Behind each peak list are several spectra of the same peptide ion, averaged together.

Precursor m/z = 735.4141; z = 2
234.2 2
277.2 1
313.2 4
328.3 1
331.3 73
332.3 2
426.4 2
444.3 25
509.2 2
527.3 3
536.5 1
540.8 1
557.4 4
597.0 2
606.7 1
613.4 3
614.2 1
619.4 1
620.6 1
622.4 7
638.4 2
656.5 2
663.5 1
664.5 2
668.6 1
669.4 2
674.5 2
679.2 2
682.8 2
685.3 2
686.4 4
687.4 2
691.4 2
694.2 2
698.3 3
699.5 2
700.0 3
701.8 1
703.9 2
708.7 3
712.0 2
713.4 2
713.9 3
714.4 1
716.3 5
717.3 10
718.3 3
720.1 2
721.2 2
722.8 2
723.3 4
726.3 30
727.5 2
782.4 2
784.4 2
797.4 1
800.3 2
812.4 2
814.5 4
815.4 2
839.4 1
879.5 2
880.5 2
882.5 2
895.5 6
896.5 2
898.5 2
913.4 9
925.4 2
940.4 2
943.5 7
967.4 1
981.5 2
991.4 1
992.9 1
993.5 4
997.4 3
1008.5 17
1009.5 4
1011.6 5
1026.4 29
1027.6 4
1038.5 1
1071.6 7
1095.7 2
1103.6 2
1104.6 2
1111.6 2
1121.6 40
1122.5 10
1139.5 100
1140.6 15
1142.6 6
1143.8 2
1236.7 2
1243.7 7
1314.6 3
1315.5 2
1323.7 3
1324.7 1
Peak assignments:
1139.5: b10
331.3: y3
1121.6: b10-H2O
726.3: parent-H2O^2+
1026.4: b9
444.3: y4
1008.5: b9-H2O
1140.6: b10 isotope
1122.5: b10-H2O isotope
913.4: b8
1243.7: y11
943.5: y8
1071.6: y9
622.4: y11^2+
895.5: b8-H2O
1142.6: y10
313.2: y3-H2O
814.5: y7
1027.6: b9 isotope
557.4: y5
686.4: y6
1323.7: b12
527.3: b5
656.5: b6
638.4: b6-H2O
234.2: y2
687.4: y6 isotope
815.4: y7 isotope
1324.7: b12 isotope
Likeliest peptide: LLTAQEQEIIPSK - near certain, 99%
Calculated mass: 1468.8137 Da; Protein: Oxaloacetate tautomerase oaa1, mitochondrial (oaa1, Q9P7L4); Location: 200-212; Residues the ladder does not order: none

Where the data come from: Organism: Schizosaccharomyces pombe. For these spectra the fragmentation method was CID. The fragment scans are low resolution (about ±0.5 m/z).